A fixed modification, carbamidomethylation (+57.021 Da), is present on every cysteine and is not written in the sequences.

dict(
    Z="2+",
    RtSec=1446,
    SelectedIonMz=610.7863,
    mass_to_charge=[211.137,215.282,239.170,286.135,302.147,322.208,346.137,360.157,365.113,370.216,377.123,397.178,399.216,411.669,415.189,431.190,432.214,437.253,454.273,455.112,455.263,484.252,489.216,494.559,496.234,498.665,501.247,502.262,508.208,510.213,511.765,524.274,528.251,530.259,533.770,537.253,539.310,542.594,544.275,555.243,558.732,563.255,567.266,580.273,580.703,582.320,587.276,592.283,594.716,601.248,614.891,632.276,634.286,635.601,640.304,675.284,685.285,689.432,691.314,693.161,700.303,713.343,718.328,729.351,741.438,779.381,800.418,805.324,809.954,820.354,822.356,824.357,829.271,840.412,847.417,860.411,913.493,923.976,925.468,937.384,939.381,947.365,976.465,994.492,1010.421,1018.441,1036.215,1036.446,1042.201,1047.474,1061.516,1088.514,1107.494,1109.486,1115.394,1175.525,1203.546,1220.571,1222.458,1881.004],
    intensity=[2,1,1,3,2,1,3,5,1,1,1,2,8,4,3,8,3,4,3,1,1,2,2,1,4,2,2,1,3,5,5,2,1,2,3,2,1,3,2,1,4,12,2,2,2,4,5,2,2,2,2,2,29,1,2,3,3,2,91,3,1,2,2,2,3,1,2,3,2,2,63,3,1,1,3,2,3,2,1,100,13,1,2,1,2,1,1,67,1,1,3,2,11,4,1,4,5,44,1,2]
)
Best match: LAVDMGAMQER
Conf.: confident, 99%
Calculated monoisotopic mass: 1219.5689 Da
Protein match: ATP synthase subunit beta (PDIGIT_LOCUS4140, A0A9W4U8R2)
Position in protein: 321-331
Protein's organism: Periconia digitata
Precursor neutral mass: 1219.558 Da
Termini: one end was not made by the enzyme
Residues the ladder does not order: Q9-R11
Identified fragments:
432.214 → y3
563.255 → y4
634.286 → y5
691.314 → y6
822.356 → y7
937.384 → y8
1036.446 → y9
1107.494 → y10
399.216 → b4
530.259 → b5
587.276 → b6
415.189 → y3-17
805.324 → y7-17
1018.441 → y9-18
510.213 → y9-17^2+
640.304 → b7-18
502.262 → a5
1220.571 → parent
286.135 → int. AVD
346.137 → int. VDM

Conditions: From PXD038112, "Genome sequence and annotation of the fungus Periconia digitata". The analysed material came from Periconia digitata. Digest: trypsin. Instrument for these spectra: timsTOF Pro.